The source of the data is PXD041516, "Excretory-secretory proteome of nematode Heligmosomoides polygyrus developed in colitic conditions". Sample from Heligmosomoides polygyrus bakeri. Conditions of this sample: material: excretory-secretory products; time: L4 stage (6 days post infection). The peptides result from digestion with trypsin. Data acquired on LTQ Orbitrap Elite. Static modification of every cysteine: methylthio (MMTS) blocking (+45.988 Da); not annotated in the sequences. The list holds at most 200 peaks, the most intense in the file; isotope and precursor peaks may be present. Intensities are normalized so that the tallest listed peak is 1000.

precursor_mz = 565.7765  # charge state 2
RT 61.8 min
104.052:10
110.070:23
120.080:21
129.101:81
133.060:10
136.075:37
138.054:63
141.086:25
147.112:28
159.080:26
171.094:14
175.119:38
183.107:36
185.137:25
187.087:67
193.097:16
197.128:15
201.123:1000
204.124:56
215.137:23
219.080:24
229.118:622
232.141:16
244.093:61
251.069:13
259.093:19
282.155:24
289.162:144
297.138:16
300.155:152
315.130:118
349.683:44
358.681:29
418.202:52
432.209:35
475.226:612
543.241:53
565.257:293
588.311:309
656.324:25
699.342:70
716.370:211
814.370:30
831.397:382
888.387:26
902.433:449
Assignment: DLADQLGEGGR
Probability correct: 99%
Close rivals: none found
Mods: none
Elemental formula: C45H75N15O19
Precursor error: +1.8 ppm
Matched intensity: 81%
Bond coverage: 9 of 10
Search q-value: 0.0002
Source protein: Myosin-3 (HPBE_LOCUS11362, A0A183FTG3)
Residues: 1570-1580
Observed mass: 1129.538 Da
Residues the ladder does not order: D1-L2
Peak identities: 175.119 -> y1, 232.141 -> y2, 289.162 -> y3, 418.202 -> y4, 475.226 -> y5, 588.311 -> y6, 716.370 -> y7, 831.397 -> y8, 902.433 -> y9, 229.118 -> b2, 300.155 -> b3, 543.241 -> b5, 656.324 -> b6, 699.342 -> y7-NH3, 349.683 -> y7-H2O++, 814.370 -> y8-NH3, 201.123 -> a2, 244.093 -> internal DQ, 315.130 -> internal ADQ